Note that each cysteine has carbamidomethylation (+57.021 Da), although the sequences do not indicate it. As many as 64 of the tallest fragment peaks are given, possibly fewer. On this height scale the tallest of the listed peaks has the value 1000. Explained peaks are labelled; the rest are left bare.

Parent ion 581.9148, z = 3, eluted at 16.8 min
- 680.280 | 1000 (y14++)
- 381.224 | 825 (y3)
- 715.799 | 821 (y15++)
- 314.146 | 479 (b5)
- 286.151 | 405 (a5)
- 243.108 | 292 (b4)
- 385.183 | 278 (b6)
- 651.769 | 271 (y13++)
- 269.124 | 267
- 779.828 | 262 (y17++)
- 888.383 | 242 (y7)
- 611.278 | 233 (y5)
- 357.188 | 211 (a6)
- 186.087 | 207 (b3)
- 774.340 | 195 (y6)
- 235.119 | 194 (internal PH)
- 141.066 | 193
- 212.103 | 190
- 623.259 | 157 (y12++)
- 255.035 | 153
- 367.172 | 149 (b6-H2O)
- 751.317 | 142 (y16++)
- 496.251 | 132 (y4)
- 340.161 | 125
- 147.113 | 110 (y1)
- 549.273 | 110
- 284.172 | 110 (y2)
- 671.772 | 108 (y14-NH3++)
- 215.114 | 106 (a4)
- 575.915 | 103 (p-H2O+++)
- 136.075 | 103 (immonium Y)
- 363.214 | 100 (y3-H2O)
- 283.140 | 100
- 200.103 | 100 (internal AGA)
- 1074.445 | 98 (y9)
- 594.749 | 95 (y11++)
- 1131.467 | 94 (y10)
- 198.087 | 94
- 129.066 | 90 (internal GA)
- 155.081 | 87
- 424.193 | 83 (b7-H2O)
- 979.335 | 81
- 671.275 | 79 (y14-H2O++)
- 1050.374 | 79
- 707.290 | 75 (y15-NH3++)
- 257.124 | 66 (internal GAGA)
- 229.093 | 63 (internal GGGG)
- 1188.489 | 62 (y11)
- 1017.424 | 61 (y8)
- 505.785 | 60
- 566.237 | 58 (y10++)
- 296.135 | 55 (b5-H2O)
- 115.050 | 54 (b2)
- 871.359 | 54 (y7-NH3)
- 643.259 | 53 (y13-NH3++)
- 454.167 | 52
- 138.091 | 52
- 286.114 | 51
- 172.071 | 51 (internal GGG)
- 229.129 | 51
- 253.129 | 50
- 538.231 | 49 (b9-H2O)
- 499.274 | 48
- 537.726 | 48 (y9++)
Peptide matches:
1) GGAGAAGGGGGGENYDDPHK (confident, 99%)
Formula: C70H102N24O29
Share of listed intensity explained: 82%
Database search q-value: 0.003
Organism: Homo sapiens
Measured neutral mass: 1742.723 Da
Residues whose order the peaks leave open: none

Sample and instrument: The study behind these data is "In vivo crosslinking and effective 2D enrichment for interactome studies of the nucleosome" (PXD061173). Species sampled: Homo sapiens. Recorded for this sample: strain: K562; material: whole cells; treatment: in vivo crosslinking with DSBSO; dose: 2 mM DSBSO; extract: DBCO bead affinity enrichment of crosslinked peptides, size exclusion fractionation; fraction: SEC fraction 10. The proteins underwent trypsin digestion. How were the spectra acquired? On Orbitrap Eclipse, using HCD.